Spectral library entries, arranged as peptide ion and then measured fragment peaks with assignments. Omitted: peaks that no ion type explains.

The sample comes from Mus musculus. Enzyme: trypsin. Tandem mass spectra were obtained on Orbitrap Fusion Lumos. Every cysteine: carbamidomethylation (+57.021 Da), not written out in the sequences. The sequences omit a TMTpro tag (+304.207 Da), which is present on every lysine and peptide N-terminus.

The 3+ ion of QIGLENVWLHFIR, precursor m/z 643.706
110.07   18 "H immonium"
120.08   26 "F immonium"
143.12   5 "int(IG-CO)"
158.09   3 "y1-NH3"
159.09   33 "W immonium"
171.11   4 "int(IG)"
175.12   23 "y1"
186.12   5 "int(NV-CO)"
214.12   3 "int(NV)"
226.08   7 "int(EN-H2O)"
243.13   4 "int(LE)"
244.09   6 "int(EN)"
251.15   7 "int(LH)"
257.14   5 "int(HF-CO)"
285.13   12 "int(HF)"
288.20   8 "y2"
305.21   17 "intact tag"
343.21   3 "y5²⁺"
398.22   12 "int(LHF)"
418.25   5 "y3-NH3"
433.27   68 "b1"
435.27   24 "y3"
437.23   9 "int(WLH)"
546.36   26 "b2"
555.30   12 "y4-NH3"
572.33   65 "y4"
584.30   3 "int(WLHF)"
603.38   100 "b3"
668.39   4 "y5-NH3"
685.41   52 "y5"
688.47   11 "a4"
716.46   51 "b4"
817.51   3 "a5"
845.50   34 "b5"
854.47   14 "y6-NH3"
871.49   86 "y6"
931.55   4 "a6"
959.55   45 "b6"
970.56   14 "y7"
1030.62   5 "a7"
1058.61   17 "b7"
1067.58   4 "y8-NH3"
1084.60   21 "y8"
1196.62   5 "y9-NH3"
1213.64   15 "y9"
1326.73   4 "y10"
1383.75   10 "y11"
1496.83   4 "y12"
P(correct): 99%

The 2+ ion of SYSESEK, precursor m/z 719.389
136.08   18 "Y immonium"
305.21   100 "intact tag"
364.25   26 "a1"
392.25   82 "b1"
451.32   86 "y1"
527.31   33 "a2"
537.30   18 "b2-H2O"
555.31   30 "b2"
562.35   7 "y2-H2O"
580.36   16 "y2"
614.35   13 "a3"
624.33   7 "b3-H2O"
642.34   27 "b3"
667.39   43 "y3"
743.39   16 "a4"
753.38   7 "b4-H2O"
771.38   53 "b4"
778.43   6 "y4-H2O"
796.43   10 "y4"
830.42   9 "a5"
840.40   6 "b5-H2O"
858.42   27 "b5"
883.47   31 "y5"
959.46   13 "a6"
969.45   9 "b6-H2O"
987.46   27 "b6"
1046.53   21 "y6"
P(correct): 99%

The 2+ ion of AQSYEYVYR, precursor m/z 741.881
112.09   4 "R-NH3 immonium"
136.08   100 "Y immonium"
158.09   17 "y1-NH3"
175.12   72 "y1"
305.21   21 "intact tag"
321.15   27 "y2-NH3"
338.18   15 "y2"
348.26   12 "a1"
376.25   17 "b1"
379.16   6 "int(QSY)"
380.14   19 "int(SYE)"
420.22   5 "y3-NH3"
437.25   6 "y3"
456.18   9 "int(YEY)"
504.31   10 "b2"
508.20   7 "int(QSYE)"
543.21   7 "int(SYEY)"
573.33   6 "b3-H2O"
583.28   6 "y4-NH3"
591.34   15 "b3"
600.31   54 "y4"
754.41   13 "b4"
883.45   48 "b5"
892.41   9 "y6"
P(correct): 99%